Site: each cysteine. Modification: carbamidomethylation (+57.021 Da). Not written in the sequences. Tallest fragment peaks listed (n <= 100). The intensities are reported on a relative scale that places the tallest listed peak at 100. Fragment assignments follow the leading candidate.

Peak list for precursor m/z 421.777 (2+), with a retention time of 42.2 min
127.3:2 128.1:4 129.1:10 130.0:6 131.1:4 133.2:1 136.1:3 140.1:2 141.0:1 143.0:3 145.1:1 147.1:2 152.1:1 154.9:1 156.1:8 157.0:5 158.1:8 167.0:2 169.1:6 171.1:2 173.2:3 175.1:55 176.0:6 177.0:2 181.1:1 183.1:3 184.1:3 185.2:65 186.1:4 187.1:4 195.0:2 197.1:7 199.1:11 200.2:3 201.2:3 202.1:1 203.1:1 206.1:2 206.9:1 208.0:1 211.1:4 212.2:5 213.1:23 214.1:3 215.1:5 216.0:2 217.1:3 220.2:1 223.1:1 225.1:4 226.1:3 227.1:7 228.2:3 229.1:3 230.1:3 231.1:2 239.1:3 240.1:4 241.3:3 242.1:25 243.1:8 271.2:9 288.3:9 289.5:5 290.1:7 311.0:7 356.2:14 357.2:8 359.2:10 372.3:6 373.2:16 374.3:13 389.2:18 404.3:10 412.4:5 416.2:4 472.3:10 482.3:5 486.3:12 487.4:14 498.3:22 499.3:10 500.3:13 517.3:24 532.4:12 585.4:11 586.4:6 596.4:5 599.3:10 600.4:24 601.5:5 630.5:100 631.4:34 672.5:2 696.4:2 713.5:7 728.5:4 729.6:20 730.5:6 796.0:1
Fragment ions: 175.1 -> y(1), 288.3 -> y(2), 389.2 -> y(3), 517.3 -> y(4), 630.5 -> y(5), 729.6 -> y(6), 213.1 -> b(2), 271.2 -> y(2)-17, 500.3 -> y(4)-17, 185.2 -> a(2), 631.4 -> y(5) iso1, 730.5 -> y(6) iso1
Candidate sequences: {"LVLQTLR": "99%"}
Mods: none
Explained intensity: 43%
Measured neutral mass: 841.539 Da
Residues the ladder does not order: none

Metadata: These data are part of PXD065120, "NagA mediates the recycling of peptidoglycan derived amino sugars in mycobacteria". The sample material stems from Mycolicibacterium smegmatis. The sample: material: whole cells; medium: Middlebrook 7H9; time: mid-exponential phase (OD600 0.8); genotype: nagA deletion mutant. Protein cleavage by trypsin. Note that the instrument was Orbitrap Fusion. Expect fragment mass errors of up to 0.5 m/z.